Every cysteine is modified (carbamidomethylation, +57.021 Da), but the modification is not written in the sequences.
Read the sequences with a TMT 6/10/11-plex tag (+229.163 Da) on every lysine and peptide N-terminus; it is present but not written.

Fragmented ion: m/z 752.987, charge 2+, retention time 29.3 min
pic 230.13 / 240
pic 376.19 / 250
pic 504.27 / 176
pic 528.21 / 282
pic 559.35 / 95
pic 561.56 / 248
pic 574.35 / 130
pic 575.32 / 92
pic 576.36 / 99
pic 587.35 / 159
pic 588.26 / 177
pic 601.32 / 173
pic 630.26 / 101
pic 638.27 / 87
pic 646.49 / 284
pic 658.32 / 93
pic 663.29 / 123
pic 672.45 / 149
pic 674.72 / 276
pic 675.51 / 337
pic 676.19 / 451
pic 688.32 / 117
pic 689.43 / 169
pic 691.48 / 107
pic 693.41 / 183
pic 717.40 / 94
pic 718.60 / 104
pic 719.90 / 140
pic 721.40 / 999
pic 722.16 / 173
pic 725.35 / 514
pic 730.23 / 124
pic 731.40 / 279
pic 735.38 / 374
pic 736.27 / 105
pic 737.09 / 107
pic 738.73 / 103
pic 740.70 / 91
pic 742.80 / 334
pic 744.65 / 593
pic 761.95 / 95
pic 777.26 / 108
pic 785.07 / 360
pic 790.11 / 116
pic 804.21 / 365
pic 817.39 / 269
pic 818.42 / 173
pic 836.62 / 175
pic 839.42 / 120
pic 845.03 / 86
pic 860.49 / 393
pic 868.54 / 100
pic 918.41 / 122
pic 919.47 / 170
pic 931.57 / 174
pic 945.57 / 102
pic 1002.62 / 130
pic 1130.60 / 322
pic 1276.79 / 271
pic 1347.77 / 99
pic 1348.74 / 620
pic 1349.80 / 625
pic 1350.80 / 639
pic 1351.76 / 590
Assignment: KTELAQK, 0.90
Chemical formula: C59[13C]12H124N13[15N]3O18 | Bond coverage: 3 of 6 | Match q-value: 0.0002
Peak identities: y1 at 376.19, y2 at 504.27, y6 at 918.41, b1 at 587.35, a1 at 559.35, b2 or y4 at 688.32, b3 or y5 at 817.39

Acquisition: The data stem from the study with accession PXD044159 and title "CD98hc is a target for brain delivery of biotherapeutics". Source organism: Homo sapiens. Enzyme: trypsin. Spectra from Orbitrap Fusion, fragmentation method CID. Fragment m/z values are accurate only to about 0.5.